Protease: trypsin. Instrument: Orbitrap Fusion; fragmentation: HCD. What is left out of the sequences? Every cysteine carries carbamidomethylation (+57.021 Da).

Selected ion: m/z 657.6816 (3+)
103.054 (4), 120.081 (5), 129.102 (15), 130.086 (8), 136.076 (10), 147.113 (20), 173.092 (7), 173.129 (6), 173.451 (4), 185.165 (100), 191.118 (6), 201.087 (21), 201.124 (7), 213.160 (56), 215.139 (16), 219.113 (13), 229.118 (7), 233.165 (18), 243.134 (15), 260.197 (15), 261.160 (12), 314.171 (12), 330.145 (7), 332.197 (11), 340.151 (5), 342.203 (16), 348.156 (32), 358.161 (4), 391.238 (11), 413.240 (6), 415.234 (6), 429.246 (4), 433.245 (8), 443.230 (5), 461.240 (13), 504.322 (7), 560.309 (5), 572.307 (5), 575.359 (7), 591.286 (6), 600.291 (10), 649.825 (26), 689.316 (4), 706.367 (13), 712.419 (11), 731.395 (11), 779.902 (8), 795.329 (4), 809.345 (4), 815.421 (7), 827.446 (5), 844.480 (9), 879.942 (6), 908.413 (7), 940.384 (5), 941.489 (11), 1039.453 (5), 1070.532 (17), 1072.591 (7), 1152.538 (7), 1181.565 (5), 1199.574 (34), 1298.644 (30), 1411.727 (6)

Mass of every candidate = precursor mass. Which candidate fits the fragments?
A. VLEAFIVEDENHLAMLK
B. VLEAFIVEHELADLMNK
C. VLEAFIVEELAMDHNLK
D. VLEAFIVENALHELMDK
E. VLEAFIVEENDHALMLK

The answer is E. Matched ions (b and y): 19 for A, 16 for B, 17 for C, 16 for D and 22 for E.

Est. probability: 99%
Ions assigned:
- 120.081: F immonium
- 129.102: y1-H2O+
- 130.086: y1-NH3+
- 147.113: y1+
- 173.092: internal EA-CO
- 185.165: a2+
- 191.118: internal AF-CO
- 201.087: internal EA
- 201.124: internal VE-CO
- 213.160: b2+
- 215.139: internal LE-CO
- 219.113: internal AF
- 229.118: internal VE
- 233.165: internal FI-CO
- 243.134: internal LE
- 260.197: y2+
- 261.160: internal FI
- 314.171: internal LEA
- 330.145: internal EAF-H2O
- 332.197: internal AFI
- 340.151: internal VEE-H2O
- 342.203: b3+
- 348.156: internal EAF
- 358.161: internal VEE
- 391.238: y3+
- 413.240: b4+
- 461.240: internal LEAF
- 504.322: y4+
- 560.309: b5+
- 575.359: y5+
- 591.286: y10-H2O++
- 600.291: y10++
- 649.825: y11++
- 706.367: y12++
- 712.419: y6+
- 779.902: y13++
- 815.421: y14++
- 827.446: y7+
- 879.942: y15++
- 941.489: y8+
- 1070.532: y9+
- 1181.565: y10-H2O+
- 1199.574: y10+
- 1298.644: y11+
- 1411.727: y12+